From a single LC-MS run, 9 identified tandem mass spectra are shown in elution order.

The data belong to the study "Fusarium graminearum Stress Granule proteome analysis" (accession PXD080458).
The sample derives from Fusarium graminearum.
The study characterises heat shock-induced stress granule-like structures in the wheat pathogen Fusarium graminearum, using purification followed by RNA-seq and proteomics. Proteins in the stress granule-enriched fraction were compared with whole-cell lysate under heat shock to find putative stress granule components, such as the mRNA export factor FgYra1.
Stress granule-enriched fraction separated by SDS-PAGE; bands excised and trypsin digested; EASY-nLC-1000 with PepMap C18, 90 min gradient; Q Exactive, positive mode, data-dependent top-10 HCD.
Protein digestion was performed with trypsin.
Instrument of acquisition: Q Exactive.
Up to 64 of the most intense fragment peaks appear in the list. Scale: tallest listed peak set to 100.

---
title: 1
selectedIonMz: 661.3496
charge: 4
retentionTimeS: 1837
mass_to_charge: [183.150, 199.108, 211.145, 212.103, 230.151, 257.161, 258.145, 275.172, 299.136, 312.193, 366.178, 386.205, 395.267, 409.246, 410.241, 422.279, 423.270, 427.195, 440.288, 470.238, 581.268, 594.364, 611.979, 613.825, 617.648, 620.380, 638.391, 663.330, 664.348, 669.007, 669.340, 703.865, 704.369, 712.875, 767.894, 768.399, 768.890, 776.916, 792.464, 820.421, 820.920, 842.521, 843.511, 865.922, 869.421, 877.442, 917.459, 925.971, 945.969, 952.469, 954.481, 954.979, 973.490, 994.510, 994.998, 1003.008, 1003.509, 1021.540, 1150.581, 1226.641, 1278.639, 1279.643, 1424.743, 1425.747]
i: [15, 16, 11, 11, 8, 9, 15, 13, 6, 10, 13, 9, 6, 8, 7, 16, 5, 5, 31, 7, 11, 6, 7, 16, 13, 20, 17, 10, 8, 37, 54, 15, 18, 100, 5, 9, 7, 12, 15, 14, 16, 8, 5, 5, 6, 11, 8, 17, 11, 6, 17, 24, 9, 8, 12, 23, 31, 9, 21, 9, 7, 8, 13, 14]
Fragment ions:
183.150  internal PI-28
199.108  internal TP
211.145  internal PI
212.103  internal PN
230.151  b2
257.161  y2-18
258.145  y2-17
275.172  y2
299.136  internal PNS
312.193  internal TPI
366.178  internal PGPN
386.205  y3-18
409.246  internal TPIP
422.279  b4-18
427.195  internal PNSQ
440.288  b4
581.268  internal PGPNSQ
613.825  y10^2
617.648  y16^3
620.380  b6-18
638.391  b6
664.348  y11^2
669.007  y18^3
669.340  y18^3 iso1
703.865  y12-18^2
704.369  y12-18^2 iso1
712.875  y12^2
767.894  y13-18^2
768.399  y13-18^2 iso1
792.464  b8
820.421  y14^2
820.920  y14^2 iso1
877.442  y15^2
917.459  y16-17^2
925.971  y16^2
945.969  y17-17^2
954.481  y17^2
954.979  y17^2 iso1
973.490  y8
1003.008  y18^2
1003.509  y18^2 iso1
1226.641  y10
1424.743  y12
1425.747  y12 iso1
First choice: KTPIPTPGPNSQPTPRPELTEEQK
Estimated confidence: confident, 99%
Calculated monoisotopic mass: 2641.3711 Da
Protein: CRAL-TRIO domain-containing protein (FUG_LOCUS18532, A0A2H3GPC8)
Residues: 13-36

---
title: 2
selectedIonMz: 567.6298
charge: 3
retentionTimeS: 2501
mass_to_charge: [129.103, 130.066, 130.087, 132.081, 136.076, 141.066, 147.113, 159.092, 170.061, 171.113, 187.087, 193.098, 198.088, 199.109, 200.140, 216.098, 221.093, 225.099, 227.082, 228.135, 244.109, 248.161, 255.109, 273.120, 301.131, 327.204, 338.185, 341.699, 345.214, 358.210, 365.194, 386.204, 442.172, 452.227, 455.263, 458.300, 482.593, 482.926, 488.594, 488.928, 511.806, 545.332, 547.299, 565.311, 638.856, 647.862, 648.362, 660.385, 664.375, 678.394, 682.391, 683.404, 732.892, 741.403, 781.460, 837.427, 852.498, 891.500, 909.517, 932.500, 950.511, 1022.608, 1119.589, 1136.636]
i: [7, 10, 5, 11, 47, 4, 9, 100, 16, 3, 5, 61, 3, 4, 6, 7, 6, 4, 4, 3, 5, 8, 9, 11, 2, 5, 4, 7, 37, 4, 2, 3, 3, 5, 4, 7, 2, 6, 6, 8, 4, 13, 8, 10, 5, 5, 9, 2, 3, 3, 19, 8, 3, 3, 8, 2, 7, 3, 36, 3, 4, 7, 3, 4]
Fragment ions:
129.103  y1-18
130.087  y1-17
136.076  imm Y
147.113  y1
159.092  imm W
171.113  internal LG
193.098  a2
198.088  internal TN-18
199.109  internal PT
200.140  internal NL-28
216.098  internal TN
221.093  b2
225.099  internal HS
228.135  internal NL
244.109  internal WG
248.161  y2
255.109  internal GTN-18
273.120  internal GTN
327.204  y3-18
338.185  internal HSL
341.699  y6^2
345.214  y3
365.194  internal GAVH
386.204  internal GTNL
455.263  y9^2
458.300  y4
511.806  y10^2
545.332  y5
638.856  y13-18^2
647.862  y13^2
664.375  y6-18
682.391  y6
781.460  y7
852.498  y8
909.517  y9
1022.608  y10
First choice: GYWGTNLGAVHSLPTK
Estimated confidence: confident, 99%
Calculated monoisotopic mass: 1699.8682 Da
Protein: Small ribosomal subunit protein uS5 (FUG_LOCUS289739, A0A2H3FY04)
Residues: 146-161

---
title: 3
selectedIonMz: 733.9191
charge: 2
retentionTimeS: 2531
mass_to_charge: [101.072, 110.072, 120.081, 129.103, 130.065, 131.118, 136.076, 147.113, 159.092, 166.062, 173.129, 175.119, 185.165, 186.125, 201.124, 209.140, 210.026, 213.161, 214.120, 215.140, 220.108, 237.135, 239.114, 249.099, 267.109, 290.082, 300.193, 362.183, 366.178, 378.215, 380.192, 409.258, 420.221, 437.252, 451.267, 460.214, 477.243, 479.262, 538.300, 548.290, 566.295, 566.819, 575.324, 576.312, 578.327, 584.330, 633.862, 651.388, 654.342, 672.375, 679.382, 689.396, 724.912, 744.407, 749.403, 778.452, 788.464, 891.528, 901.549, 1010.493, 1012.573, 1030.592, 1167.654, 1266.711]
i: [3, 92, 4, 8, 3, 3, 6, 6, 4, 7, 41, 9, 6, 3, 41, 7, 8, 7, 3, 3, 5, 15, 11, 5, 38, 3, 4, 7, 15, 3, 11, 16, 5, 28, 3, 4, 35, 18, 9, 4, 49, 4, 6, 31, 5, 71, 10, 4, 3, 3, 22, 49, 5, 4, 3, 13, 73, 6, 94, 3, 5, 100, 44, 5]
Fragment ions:
110.072  imm H
173.129  a2
175.119  y1
185.165  internal LV-28
201.124  b2
209.140  internal VH-28
213.161  internal LV
214.120  internal VGG
237.135  internal VH
239.114  internal HE-28
249.099  internal HE-18
267.109  internal HE
300.193  b3
362.183  internal HEI-18
366.178  internal VHE
380.192  internal HEI
409.258  a4
420.221  y4
437.252  b4
460.214  y5-17
477.243  y5
479.262  internal LVHE
538.300  a5
548.290  b5-18
566.295  b5
575.324  y11-18^2
576.312  y6
584.330  y11^2
633.862  y12^2
651.388  a6
672.375  y7-17
679.382  b6
689.396  y7
724.912  precursor-18^2
778.452  b7
788.464  y8
891.528  b8
901.549  y9
1012.573  y10-18
1030.592  y10
1167.654  y11
1266.711  y12
First choice: SLVHEIVLVGGSTR
Estimated confidence: confident, 99%
Calculated monoisotopic mass: 1465.8253 Da
Protein: Uncharacterized protein (FUG_LOCUS258077, A0A2H3HNI4)
Residues: 327-340

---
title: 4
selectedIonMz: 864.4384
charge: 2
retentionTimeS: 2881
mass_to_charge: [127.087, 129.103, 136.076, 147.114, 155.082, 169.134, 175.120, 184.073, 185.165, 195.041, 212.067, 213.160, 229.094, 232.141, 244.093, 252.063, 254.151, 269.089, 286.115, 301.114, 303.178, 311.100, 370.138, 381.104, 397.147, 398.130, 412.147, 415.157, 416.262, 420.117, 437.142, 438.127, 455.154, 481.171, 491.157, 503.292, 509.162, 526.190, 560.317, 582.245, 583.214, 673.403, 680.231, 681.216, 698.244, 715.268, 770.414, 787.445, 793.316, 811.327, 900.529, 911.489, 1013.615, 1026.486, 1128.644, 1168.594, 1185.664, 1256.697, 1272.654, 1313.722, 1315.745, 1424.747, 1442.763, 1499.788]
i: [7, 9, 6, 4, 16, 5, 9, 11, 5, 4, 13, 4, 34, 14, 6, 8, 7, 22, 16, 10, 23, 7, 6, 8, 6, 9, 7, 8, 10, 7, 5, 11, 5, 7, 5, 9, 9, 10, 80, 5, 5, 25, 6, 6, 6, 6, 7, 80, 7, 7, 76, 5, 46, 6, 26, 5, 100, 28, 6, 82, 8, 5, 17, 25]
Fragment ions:
175.120  y1
212.067  b2-17
229.094  b2
232.141  y2
244.093  internal GEG
269.089  b3-17
286.115  b3
301.114  internal NGE
303.178  y3
397.147  b4-18
398.130  b4-17
415.157  b4
416.262  y4
455.154  b5-17
503.292  y5
526.190  b6-17
560.317  y6
583.214  b7-17
673.403  y7
698.244  b8-17
715.268  b8
770.414  y8-17
787.445  y8
811.327  b9-17
900.529  y9
1013.615  y10
1128.644  y11
1185.664  y12
1256.697  y13
1313.722  y14
1424.747  y15-18
1442.763  y15
1499.788  y16
First choice: NNGEGAGDIINIGSIAGR
Estimated confidence: confident, 99%
Calculated monoisotopic mass: 1726.8598 Da
Protein: Oxidoreductase (FUG_LOCUS145191, A0A4U9FBB2)
Residues: 145-162

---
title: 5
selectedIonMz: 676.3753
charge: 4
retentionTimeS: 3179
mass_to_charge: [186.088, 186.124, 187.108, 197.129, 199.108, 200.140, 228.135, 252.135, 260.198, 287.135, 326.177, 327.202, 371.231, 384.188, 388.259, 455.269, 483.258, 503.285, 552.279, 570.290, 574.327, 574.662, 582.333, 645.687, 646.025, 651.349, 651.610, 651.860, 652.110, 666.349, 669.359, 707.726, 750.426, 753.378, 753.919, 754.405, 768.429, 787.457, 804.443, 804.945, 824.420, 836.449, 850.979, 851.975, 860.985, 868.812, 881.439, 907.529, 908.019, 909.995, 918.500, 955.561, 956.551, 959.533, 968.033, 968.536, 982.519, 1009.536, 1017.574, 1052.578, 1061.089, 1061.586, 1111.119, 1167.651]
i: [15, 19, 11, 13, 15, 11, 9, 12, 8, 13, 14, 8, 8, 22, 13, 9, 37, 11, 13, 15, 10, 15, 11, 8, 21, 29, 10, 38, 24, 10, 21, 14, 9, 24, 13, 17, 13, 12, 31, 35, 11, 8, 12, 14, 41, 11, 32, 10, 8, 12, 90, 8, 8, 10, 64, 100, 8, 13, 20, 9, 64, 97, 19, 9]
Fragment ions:
186.088  internal AN
186.124  internal KG
187.108  internal VS
197.129  b2
199.108  internal PT
260.198  y2
287.135  internal TAN
371.231  y3-17
384.188  internal PTAN
388.259  y3
483.258  b5
503.285  y4
570.290  internal PTANVS
574.327  y15^3
574.662  y15^3 iso1
645.687  y17^3
651.349  b7-18
651.610  y24^4
666.349  y5
669.359  b7
707.726  y19^3
753.378  y6
753.919  y13^2
768.429  b8
804.443  y14^2
804.945  y14^2 iso1
824.420  y7
851.975  y15-18^2
860.985  y15^2
881.439  y8
909.995  y16-17^2
918.500  y16^2
968.033  y17^2
968.536  y17^2 iso1
982.519  b10
1009.536  y9
1017.574  y18^2
1052.578  y19-17^2
1061.089  y19^2
1061.586  y19^2 iso1
1167.651  y21^2
First choice: VPTANVSVVDLTVRLEKGASYDQIK
Estimated confidence: confident, 99%
Calculated monoisotopic mass: 2701.4650 Da
Protein: Glyceraldehyde-3-phosphate dehydrogenase (FUG_LOCUS356247, A0A2H3FL45)
Residues: 235-259

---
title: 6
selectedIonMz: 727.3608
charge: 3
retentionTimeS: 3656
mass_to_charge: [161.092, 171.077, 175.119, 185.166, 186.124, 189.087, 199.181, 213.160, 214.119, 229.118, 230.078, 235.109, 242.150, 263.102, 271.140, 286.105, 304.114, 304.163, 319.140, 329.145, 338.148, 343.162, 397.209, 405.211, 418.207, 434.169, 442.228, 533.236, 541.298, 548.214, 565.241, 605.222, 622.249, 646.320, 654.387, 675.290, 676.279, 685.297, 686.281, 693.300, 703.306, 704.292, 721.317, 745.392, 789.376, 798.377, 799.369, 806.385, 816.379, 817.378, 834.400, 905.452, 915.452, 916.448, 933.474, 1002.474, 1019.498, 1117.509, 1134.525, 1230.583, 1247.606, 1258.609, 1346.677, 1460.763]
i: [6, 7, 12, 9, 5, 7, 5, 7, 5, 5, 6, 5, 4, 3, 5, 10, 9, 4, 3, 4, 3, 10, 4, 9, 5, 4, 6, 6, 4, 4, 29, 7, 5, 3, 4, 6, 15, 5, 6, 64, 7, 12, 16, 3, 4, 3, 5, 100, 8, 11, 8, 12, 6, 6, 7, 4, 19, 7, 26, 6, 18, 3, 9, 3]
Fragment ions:
161.092  a2
171.077  b2-18
175.119  y1
185.166  internal VL-28
186.124  internal NV-28
189.087  b2
213.160  internal VL
214.119  internal NV
229.118  internal LD
230.078  internal DN
235.109  internal DF-28
242.150  internal IQ
263.102  internal DF
271.140  internal GNV
286.105  b3-18
304.114  b3
304.163  y2
319.140  internal FGN
329.145  internal DNV
338.148  y5-18^2
343.162  internal LDN
405.211  y3
418.207  internal FGNV
434.169  internal DFGN
442.228  internal VLDN
548.214  y4-17
565.241  y4
605.222  b6-17
622.249  b6
675.290  y5-18
676.279  y5-17
693.300  y5
703.306  b7-18
704.292  b7-17
721.317  b7
806.385  y6
817.378  b8-17
834.400  b8
905.452  y7
915.452  b9-18
916.448  b9-17
933.474  b9
1002.474  y8-17
1019.498  y8
1134.525  y9
1230.583  y10-17
1247.606  y10
1258.609  b12-17
1346.677  y11
First choice: STDFGNVLVLDNVIQC(cam)TER
Estimated confidence: confident, 99%
Calculated monoisotopic mass: 2179.0579 Da

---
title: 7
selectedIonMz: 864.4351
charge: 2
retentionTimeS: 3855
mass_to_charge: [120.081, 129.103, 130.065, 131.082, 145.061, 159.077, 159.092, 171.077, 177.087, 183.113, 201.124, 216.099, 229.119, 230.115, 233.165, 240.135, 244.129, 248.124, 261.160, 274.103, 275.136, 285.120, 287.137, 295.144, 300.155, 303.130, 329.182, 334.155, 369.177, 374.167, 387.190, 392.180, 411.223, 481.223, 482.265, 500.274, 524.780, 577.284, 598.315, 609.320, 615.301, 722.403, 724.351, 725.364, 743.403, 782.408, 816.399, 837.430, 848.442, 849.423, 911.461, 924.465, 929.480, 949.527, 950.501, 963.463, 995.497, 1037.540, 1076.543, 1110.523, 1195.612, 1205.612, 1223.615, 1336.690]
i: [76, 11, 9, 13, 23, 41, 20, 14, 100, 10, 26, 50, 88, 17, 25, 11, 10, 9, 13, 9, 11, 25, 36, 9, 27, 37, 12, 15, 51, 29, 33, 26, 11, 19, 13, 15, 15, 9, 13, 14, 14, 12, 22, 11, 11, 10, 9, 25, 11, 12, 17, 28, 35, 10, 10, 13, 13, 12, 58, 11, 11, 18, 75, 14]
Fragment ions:
120.081  imm F
145.061  internal SG
159.077  y2-18
159.092  imm W
177.087  y2
201.124  a2
216.099  internal SGA
229.119  b2
230.115  y3-18
233.165  internal FI-28
244.129  internal DK
248.124  y3
261.160  internal FI
274.103  internal DAS
287.137  y4-18
295.144  internal FF
300.155  b3
303.130  internal SGAS
329.182  internal ISGA
334.155  internal WF
369.177  b4-18
374.167  y5-18
387.190  b4
392.180  y5
481.223  internal WFF
482.265  b5-18
500.274  b5
609.320  internal KWFF
615.301  b6
743.403  b7
911.461  b8-18
929.480  b8
1076.543  b9
1195.612  a10
1205.612  b10-18
1223.615  b10
1336.690  b11
First choice: IDASIDKWFFISGASA
Estimated confidence: confident, 99%
Calculated monoisotopic mass: 1726.8566 Da

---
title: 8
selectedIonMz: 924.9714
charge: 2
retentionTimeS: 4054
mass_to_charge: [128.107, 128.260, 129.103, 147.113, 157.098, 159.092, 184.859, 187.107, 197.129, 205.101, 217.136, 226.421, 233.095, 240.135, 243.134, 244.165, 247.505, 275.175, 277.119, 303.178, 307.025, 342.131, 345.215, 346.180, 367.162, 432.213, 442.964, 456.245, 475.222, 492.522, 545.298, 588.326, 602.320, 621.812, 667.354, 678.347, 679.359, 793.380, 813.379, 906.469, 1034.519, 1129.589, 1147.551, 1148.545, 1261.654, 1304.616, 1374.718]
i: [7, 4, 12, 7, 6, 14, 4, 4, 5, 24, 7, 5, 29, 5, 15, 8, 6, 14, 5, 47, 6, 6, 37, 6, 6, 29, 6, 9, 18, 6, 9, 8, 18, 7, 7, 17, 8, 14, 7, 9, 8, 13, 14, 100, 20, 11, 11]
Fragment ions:
129.103  y1-18
147.113  y1
205.101  a2
233.095  b2
243.134  internal LE
277.119  internal FE
345.215  y3
346.180  b3
456.245  y4-18
475.222  b4
678.347  y6
679.359  y12-17^2
793.380  y7
906.469  y8
1034.519  y9
1148.545  y10
1261.654  y11
1374.718  y12
First choice: TMLELLNQLDGFEPTK
Estimated confidence: confident, 99%
Calculated monoisotopic mass: 1847.9339 Da
Protein: 26S proteasome regulatory subunit 8 homolog (FUG_LOCUS55199, A0A2H3GD54)
Residues: 255-270

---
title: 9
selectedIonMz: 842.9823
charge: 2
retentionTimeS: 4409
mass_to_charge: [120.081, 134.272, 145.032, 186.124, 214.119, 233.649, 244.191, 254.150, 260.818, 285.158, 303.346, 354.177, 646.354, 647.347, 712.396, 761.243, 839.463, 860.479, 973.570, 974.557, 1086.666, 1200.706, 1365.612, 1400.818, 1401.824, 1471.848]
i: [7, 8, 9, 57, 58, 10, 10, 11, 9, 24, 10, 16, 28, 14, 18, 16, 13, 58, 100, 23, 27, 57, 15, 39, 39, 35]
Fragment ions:
186.124  a2
214.119  b2
285.158  b3
354.177  b4-18
646.354  y6
712.396  b7
860.479  y8
973.570  y9
1086.666  y10
1200.706  y11
1400.818  y13
1401.824  y13 iso1
1471.848  y14
First choice: NVASLNILTIAAELSR
Estimated confidence: fairly confident, 90%
Calculated monoisotopic mass: 1683.9519 Da
Protein: Dihydrolipoamide acetyltransferase component of pyruvate dehydrogenase complex (FUG_LOCUS257867, A0A2H3FVS0)
Residues: 369-384